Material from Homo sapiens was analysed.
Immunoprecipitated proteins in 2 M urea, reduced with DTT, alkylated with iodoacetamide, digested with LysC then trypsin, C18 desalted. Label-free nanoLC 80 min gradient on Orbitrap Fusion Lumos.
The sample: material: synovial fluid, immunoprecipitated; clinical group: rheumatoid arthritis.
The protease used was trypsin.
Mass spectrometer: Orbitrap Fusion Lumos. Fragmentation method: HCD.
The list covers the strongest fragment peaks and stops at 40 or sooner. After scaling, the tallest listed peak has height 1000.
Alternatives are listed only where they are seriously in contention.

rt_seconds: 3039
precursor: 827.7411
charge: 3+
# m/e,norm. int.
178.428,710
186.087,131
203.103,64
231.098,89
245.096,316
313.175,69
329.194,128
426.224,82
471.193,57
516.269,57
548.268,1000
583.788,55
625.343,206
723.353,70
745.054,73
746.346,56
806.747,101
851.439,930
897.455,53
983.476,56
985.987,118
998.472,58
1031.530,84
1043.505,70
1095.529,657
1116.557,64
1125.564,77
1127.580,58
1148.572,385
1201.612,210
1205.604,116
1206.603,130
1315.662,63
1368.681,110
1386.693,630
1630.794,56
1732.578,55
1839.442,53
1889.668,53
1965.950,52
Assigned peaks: y3 = 329.194 | y6 = 625.343 | y6²⁺ = 313.175 | y8 = 851.439 | y8²⁺ = 426.224 | y9 = 998.472 | y10 = 1095.529 | y10²⁺ = 548.268 | y11²⁺ = 583.788 | y18²⁺ = 985.987 | y19²⁺ = 1043.505 | y21²⁺ = 1148.572 | b2 = 186.087 | b10 = 1127.580 | b12 = 1315.662 | b13 = 1386.693 | b15 = 1630.794 | y10-CH4SO = 1031.530 | y10-CH4SO²⁺ = 516.269 | b13-H2O = 1368.681 | int(PM[Oxidation]) = 245.096 | int(PM[Oxidation]PE) = 471.193
Peptide call: GQPLS[Formyl]PEKYVTSAPM[Oxidation]PEPQAPGR (40%)